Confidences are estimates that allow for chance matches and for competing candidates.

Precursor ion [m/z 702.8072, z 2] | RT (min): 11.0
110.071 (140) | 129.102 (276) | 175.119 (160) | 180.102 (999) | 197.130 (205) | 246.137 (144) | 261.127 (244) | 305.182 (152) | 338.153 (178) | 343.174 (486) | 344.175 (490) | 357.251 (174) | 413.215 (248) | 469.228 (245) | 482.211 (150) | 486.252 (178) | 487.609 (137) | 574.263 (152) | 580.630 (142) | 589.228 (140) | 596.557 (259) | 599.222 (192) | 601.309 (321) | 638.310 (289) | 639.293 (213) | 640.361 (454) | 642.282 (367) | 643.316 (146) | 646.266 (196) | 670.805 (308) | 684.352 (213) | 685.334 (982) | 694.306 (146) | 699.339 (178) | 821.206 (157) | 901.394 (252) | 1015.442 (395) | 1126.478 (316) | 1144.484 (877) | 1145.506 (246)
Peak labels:
* 110.071 = Imm-H
* 129.102 = y1-H2O
* 197.130 = b2-CH4SO
* 261.127 = b2
* 413.215 = y3
* 646.266 = y11^2
* 670.805 = parent-CH4SO^2
* 694.306 = parent-NH3^2
* 699.339 = y6
* 901.394 = y8
* 1015.442 = y9
* 1126.478 = y10-H2O
* 1144.484 = y10
Best hit: IM[Oxidation]ENSDATNHEK
Confidence in the match: 0.99
Chemical formula: C55H89N17O24S
Share of listed intensity explained: 33%
Cleavages seen: 6 of 11
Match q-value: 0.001
From protein: Putative rRNA methyltransferase (dSpb1, Q9VXK5)
Location: 731-742
Species: Drosophila melanogaster
Neutral mass: 1403.600 Da

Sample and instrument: The biological source of the sample is Drosophila melanogaster. Conditions of this sample: strain: Schneider 2 (S2) cells; material: cultured cells; medium: Sf-900II serum-free medium. Digestion: trypsin.